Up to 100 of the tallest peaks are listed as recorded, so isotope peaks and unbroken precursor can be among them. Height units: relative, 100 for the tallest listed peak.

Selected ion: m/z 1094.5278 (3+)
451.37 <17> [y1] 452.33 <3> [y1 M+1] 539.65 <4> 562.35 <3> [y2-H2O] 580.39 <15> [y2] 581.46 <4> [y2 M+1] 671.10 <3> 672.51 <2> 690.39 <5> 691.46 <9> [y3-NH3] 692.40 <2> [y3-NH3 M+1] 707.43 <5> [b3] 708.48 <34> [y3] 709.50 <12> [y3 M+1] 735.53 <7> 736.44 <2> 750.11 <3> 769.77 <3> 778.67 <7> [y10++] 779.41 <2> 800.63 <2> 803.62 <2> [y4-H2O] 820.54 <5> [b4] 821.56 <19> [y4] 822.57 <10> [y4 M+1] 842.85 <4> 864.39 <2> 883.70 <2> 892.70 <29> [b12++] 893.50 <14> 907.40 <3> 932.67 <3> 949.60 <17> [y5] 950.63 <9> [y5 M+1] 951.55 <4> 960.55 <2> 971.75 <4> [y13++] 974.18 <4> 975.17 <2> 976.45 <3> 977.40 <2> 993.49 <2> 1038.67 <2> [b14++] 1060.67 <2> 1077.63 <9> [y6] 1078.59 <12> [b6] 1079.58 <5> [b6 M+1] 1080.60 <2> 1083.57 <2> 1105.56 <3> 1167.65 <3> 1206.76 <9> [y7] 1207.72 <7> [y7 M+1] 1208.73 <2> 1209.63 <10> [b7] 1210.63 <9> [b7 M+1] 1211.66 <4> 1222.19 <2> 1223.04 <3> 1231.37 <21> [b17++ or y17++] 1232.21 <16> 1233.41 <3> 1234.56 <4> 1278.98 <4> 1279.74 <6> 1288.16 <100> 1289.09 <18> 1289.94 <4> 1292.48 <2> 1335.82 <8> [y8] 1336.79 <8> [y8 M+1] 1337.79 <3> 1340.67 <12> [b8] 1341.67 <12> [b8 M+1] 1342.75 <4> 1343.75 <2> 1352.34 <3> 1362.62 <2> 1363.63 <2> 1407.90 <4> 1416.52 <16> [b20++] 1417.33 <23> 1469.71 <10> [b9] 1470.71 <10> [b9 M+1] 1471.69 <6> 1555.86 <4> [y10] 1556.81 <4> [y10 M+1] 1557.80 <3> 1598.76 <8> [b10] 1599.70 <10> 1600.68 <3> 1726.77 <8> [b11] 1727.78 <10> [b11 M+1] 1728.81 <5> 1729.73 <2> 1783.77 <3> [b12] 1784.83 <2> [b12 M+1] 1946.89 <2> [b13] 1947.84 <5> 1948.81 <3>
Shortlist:
1. [TMTpro]-C[Carbamidomethyl]LELEEMMEEQGYEEQQIQEK[TMTpro] (prob. 0.99)
Chemical formula: C126[13C]14H223N29[15N]4O50S3
Monoisotopic mass: 3280.5435 Da
Intensity explained: 54%
Backbone bonds with an ion: 17 of 20
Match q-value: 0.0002
From protein: Serine/arginine repetitive matrix protein 2 (SRRM2, Q9UQ35)
Species: Homo sapiens
Order not fixed by the main ion series: C1-E3

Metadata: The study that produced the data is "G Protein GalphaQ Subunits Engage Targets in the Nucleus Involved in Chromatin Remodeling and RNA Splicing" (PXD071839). Sample from Homo sapiens. Sample conditions: strain: HEK293A; material: cells; extract: streptavidin pulldown of biotinylated proteins; multiplexed conditions: Galphaq(Q209L)-TurboID, Galphaq(wild type)-TurboID, TurboID-CaaX control. Digestion of the proteins employed trypsin. Tandem mass spectra were obtained on Orbitrap Fusion by means of CID fragmentation. Fragment m/z values are accurate only to about 0.5.